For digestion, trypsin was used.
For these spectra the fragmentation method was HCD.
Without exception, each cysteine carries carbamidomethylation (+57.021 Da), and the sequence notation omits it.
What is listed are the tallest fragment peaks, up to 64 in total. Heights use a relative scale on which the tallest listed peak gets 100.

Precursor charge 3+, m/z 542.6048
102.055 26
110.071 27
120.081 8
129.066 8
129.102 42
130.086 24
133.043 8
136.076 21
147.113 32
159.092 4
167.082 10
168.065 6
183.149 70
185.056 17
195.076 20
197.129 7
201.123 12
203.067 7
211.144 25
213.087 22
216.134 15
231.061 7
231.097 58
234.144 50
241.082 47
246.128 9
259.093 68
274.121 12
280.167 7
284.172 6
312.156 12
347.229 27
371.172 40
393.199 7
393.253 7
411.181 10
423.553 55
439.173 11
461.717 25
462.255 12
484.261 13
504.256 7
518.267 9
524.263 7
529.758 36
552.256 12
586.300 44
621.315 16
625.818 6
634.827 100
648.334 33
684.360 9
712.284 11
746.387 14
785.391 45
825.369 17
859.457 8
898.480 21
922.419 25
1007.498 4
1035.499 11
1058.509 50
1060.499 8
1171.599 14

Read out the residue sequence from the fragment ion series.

Given a precursor m/z of 542.6048 and a charge of 3+, the neutral mass equals 1624.793 Da.

The y-ion series, read from the C-terminus, with a start of 19.018 (water plus a proton):
y1 147.113: +128.095 = K
y2 234.144: +87.031 = S
y3 347.229: +113.085 = L/I
y4 462.255: +115.026 = D
y5 648.334: +186.079 = W
y6 785.391: +137.057 = H
y7 898.480: +113.089 = L/I
y8 1058.509: +160.029 = C(+57.02)
y9 1171.599: +113.090 = L/I
Going from the last y ion to the whole peptide (MH+): 454.20 = a gap, left open

Sequence with mass gaps: [454.20]LCLHWDLSK. Any L could be I.

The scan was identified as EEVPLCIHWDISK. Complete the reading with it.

EEVP weighs 454.206, for the gap of 454.20.
Peptide mass: 1624.792 Da (calculated).

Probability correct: 99%
What each peak is: 102.055 [a1], 110.071 [H immonium], 129.102 [y1-H2O], 130.086 [y1-NH3], 133.043 [C(cam) immonium], 147.113 [y1], 159.092 [W immonium], 183.149 [PL-CO internal], 197.129 [VP internal], 201.123 [IS internal], 211.144 [PL internal], 216.134 [y2-H2O], 231.097 [a2], 234.144 [y2], 241.082 [b2-H2O], 246.128 [LC-CO internal], 259.093 [b2], 274.121 [LC internal], 347.229 [y3], 371.172 [PLC internal], 393.199 [y6++], 411.181 [CIH internal], 423.553 [y10+++], 439.173 [HWD internal], 462.255 [y4], 484.261 [PLCI internal], 524.263 [LCIH internal], 529.758 [y8++], 552.256 [IHWD internal], 586.300 [y9++], 621.315 [PLCIH internal], 625.818 [y10-H2O++], 634.827 [y10++], 648.334 [y5], 684.360 [y11++], 785.391 [y6], 898.480 [y7], 1058.509 [y8], 1171.599 [y9]